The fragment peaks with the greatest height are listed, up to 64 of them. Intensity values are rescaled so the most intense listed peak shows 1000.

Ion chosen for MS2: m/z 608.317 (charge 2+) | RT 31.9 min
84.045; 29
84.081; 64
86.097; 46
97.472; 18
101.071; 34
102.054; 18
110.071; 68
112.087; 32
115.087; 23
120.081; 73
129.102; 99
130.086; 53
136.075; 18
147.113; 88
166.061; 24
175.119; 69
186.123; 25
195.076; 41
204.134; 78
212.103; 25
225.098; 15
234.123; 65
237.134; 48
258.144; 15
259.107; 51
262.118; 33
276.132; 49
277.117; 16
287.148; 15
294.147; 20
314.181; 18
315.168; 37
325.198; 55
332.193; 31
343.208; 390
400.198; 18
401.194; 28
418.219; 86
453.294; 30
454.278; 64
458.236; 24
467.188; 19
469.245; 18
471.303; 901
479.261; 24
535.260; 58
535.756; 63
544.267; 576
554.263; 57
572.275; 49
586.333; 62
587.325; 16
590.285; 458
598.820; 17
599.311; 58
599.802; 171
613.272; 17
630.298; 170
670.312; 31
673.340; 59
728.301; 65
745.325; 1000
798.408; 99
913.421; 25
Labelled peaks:
745.325  b6
471.303  y4
599.802  p-NH3^2
630.298  b5
798.408  y7
129.102  y1-H2O
147.113  y1
418.219  b3
120.081  F immonium
234.123  a2
728.301  b6-NH3
454.278  y4-NH3
84.081  K-NH3 immonium
586.333  y5
599.311  p-H2O^2
535.260  b9^2
325.198  int. PAR
130.086  y1-NH3
262.118  b2
112.087  R-NH3 immonium
453.294  y4-H2O
401.194  b3-NH3
913.421  b8
469.245  y8-NH3^2
613.272  b5-NH3
Best match: NFRPDDPARK
Chance of being right: 99%
Alternative assignments: -
Bond coverage: 6 of 9
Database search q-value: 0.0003
Protein match: Dynamin-1 (Dnm1, P39053)
Measured neutral mass: 1214.619 Da
Stretches of unproven order: N1-F2, P4-D5, P7-A8

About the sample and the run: Sample: Mus musculus. Sample conditions: genotype: wild type. The enzyme used for digestion was trypsin. For these measurements the instrument was Q Exactive Plus and fragmentation was done by HCD.